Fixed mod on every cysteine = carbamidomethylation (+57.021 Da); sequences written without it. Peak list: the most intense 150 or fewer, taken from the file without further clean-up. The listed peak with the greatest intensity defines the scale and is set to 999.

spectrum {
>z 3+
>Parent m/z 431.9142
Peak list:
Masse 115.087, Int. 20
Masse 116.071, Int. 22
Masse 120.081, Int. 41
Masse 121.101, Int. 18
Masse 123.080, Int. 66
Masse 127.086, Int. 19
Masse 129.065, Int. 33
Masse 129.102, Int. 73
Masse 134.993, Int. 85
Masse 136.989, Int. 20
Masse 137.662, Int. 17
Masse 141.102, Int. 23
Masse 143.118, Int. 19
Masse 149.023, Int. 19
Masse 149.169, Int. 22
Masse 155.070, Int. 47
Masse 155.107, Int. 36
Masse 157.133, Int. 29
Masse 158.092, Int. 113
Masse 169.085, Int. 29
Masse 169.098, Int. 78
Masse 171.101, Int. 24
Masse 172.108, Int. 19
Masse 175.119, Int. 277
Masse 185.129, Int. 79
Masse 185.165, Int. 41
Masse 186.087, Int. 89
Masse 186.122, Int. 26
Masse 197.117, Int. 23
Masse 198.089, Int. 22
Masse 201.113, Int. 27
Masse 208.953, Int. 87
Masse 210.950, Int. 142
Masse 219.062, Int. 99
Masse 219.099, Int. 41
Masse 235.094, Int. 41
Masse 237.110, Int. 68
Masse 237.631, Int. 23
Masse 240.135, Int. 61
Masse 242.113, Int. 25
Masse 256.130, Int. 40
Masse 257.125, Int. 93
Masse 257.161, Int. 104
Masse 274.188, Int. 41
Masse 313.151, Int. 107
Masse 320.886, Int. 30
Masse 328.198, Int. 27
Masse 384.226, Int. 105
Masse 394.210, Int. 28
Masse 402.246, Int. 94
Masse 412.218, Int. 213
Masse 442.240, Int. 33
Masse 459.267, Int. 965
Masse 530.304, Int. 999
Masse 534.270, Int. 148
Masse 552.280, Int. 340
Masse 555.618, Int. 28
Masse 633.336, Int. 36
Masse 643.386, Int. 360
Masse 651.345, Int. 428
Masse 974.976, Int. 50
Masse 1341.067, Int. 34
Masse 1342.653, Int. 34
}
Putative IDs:
* PAAPGTGVIAGGAVR (0.99)
Mods: none | Theoretical neutral mass: 1292.7201 Da | Matched intensity: 76% | Bonds covered: 10 of 14 | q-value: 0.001 | Protein: Small ribosomal subunit protein uS5 (rpsE, Q31L23) | Position in protein: 113-127 | Taxon: Synechococcus elongatus | Order not shown by the fragments: P1-A2, P4-G5, T6-G7, G12-A13
Annotation: 175.12: y1; 274.19: y2; 402.25: y4; 459.27: y5; 530.30: y6; 643.39: y7; 169.10: b2; 240.14: b3; 394.21: b5; 552.28: b7; 651.35: b8; 158.09: y1-NH3; 257.16: y2-NH3; 328.20: y3-NH3; 442.24: y5-NH3; 534.27: b7-H2O; 633.34: b8-H2O; 141.10: a2; 129.07: internal AG; 157.13: internal IA-CO; 185.13: internal IA; 186.09: internal AGG; 256.13: internal PGT; 257.13: internal AGGA; 313.15: internal PGTG; 412.22: internal PGTGV

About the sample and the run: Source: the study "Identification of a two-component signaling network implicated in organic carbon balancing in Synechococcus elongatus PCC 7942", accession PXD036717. Taxonomy: Synechococcus elongatus PCC 7942 = FACHB-805. Sample details: strain: PCC 7942; material: cells; genotype: sucrose export strain (CscB-SPS); extract: streptavidin-enriched biotinylated proteins; comparison: RpaA-APEX2 bait versus parent strain without fusion. Digestion enzyme: trypsin. Acquisition was done on Q Exactive. Peaks come from MaxQuant's processed lists, in which most multiply charged fragments are given as 1+.